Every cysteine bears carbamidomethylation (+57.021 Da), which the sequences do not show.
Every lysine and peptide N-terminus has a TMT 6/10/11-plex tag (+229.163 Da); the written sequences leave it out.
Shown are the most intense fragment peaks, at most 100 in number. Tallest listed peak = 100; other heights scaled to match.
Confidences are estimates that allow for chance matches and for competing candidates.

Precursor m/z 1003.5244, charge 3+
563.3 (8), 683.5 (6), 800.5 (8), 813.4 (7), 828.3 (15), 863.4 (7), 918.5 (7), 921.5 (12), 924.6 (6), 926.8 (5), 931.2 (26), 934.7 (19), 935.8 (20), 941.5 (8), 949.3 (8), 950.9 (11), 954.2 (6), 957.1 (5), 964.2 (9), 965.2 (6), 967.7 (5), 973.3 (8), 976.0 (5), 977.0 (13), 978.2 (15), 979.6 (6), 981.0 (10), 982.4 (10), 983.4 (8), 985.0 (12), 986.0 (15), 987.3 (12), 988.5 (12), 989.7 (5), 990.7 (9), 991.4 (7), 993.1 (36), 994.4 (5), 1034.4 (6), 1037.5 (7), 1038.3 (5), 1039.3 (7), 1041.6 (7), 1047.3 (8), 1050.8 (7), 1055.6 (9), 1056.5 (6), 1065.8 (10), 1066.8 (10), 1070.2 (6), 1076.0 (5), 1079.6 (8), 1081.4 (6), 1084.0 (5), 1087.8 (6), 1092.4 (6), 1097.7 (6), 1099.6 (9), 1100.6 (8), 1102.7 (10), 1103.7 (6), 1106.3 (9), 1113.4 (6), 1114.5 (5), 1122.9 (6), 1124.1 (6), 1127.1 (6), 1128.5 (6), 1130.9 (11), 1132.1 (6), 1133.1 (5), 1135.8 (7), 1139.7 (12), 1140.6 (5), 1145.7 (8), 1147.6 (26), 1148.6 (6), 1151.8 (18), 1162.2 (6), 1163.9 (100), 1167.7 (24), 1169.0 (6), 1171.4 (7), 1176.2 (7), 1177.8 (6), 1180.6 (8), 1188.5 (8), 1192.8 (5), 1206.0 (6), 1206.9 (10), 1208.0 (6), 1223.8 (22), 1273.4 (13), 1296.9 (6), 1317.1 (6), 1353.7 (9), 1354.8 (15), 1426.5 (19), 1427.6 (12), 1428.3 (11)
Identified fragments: 813.4 [y5] | 941.5 [y6 +Q] | 1167.7 [y8 +IL] | 1353.7 [y9 +W] | 985.0 [y14++] | 1130.9 [y16++ +Q(deam)Y] | 1223.8 [y17++ +W] | 1273.4 [y18++ +V] | 1354.8 [y19++ +Y] | 563.3 [b3 +AYV] | 1041.6 [b6 +WQ(deam)Y] | 921.5 [b12++] | 978.2 [b13++ +I] | 1127.1 [b16++ +LQG]
Matches: {"AYVWQ(deam)YVPFRDWILQGCYGK": "80%"}
Observed mass: 3007.551 Da

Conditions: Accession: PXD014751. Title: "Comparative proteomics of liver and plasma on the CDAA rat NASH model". The sample analysed here came from Rattus norvegicus. Digestion: trypsin. Instrument and fragmentation method: Orbitrap Fusion Lumos, CID. Fragments were measured at unit resolution, so match them within 0.5 m/z.